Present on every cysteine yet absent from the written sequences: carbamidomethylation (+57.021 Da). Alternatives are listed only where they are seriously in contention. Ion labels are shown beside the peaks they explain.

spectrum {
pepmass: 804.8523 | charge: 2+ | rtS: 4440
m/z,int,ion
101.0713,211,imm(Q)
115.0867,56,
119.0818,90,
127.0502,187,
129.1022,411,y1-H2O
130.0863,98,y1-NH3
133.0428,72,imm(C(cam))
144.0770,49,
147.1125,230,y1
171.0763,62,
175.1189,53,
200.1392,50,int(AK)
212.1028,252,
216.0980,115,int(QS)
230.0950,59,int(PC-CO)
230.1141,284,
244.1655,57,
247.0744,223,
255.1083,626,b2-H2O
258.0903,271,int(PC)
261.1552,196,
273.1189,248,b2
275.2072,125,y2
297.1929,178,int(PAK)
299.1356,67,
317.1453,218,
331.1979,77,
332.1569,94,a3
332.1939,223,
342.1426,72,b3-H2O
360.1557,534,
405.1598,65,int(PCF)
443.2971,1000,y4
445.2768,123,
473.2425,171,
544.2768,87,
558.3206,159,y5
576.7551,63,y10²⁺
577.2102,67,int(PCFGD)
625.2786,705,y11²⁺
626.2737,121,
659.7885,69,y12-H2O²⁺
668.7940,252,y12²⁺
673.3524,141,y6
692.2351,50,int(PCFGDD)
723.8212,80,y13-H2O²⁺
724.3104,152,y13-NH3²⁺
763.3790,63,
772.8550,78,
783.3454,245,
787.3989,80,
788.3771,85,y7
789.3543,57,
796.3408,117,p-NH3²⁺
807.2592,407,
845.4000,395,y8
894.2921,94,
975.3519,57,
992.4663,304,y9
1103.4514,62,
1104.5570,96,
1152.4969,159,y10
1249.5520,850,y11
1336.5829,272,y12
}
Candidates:
1. [Carbamyl]-TQSPCFGDDDPAKK (confident)
Mods: carbamylation on the N-terminus | Formula: C66H101N19O26S | Calculated monoisotopic mass: 1607.6886 Da | Precursor mass error: +0.9 ppm | Intensity explained: 64% | Bond coverage: 11 of 13 | Protein match: Secernin-1 (SCRN1, Q12765) | Stretches of unproven order: T1-Q2, P11-A12

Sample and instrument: Material from Homo sapiens was analysed. The sample: material: cell line; strain: SNU119. Enzyme used for proteolysis: trypsin. Fragmented by HCD.